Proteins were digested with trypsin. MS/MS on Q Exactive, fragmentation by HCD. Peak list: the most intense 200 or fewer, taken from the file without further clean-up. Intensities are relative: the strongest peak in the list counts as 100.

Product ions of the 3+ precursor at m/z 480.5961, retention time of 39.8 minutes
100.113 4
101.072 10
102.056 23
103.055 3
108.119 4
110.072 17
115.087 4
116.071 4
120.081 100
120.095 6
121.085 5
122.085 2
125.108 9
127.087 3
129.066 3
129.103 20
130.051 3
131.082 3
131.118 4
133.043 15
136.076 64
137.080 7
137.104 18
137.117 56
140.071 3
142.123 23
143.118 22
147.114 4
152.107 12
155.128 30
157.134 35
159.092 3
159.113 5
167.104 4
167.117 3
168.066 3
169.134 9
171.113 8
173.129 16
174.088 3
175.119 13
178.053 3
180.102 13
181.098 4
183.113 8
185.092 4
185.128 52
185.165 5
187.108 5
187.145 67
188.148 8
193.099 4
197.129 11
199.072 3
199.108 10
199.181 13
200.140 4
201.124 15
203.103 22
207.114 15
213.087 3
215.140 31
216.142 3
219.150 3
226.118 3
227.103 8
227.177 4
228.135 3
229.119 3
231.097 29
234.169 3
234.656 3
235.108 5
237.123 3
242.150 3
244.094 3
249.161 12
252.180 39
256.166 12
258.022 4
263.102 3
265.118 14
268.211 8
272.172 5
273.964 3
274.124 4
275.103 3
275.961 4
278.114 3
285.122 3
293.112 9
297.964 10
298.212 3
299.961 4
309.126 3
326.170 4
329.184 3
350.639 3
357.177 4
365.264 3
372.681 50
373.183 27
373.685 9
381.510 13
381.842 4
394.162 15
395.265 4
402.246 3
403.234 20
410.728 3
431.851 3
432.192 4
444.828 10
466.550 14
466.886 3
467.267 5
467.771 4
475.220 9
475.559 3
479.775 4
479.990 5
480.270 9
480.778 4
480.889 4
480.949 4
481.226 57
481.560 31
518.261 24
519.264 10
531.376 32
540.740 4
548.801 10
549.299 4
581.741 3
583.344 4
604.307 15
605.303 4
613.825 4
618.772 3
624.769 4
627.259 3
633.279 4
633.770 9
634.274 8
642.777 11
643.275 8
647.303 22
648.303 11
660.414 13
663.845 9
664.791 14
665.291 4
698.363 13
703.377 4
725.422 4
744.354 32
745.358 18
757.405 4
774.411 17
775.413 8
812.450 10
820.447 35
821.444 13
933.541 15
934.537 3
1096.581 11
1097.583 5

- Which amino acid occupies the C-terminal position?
  It is lysine (K).

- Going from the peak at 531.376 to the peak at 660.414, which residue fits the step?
  The spacing comes out at 129.038. That corresponds to glutamate (E), residue mass 129.043.

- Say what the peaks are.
  immonium E 102.056 | immonium C(cam) 133.043 | immonium Y 136.076 | immonium Y M+1 137.080 | y1-H2O 137.117 | y1 155.128 | a2 187.145 | a2 M+1 188.148 | b2-H2O 197.129 | b2 215.140 | b2 M+1 216.142 | b3-H2O 326.170 | internal TEY 394.162 | y6++ 410.728 | y7++ 467.267 | y7++ M+1 467.771 | y4 531.376 | y8++ 548.801 | y8++ M+1 549.299 | y9-H2O++ 604.307 | y5 660.414 | y10++ 663.845 | y6 820.447 | y6 M+1 821.444 | y7 933.541 | y7 M+1 934.537 | y8 1096.581 | y8 M+1 1097.583

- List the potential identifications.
  ITEYLC(+57.02)EPLR(+10.01)K(+8.01) (0.99)

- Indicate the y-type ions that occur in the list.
  y1, y4, y5, y6, y7, y8 and y10.

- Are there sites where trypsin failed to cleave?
  None were missed.

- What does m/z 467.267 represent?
  At m/z 467.267: y7++, corresponding to the last 7 residues (LCEPLRK), charge 2+.

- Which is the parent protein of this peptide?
  AP-1 complex subunit beta-1 (AP1B1, Q10567, Homo sapiens), residues 118 to 128; it is shared, with other genes numbering 1.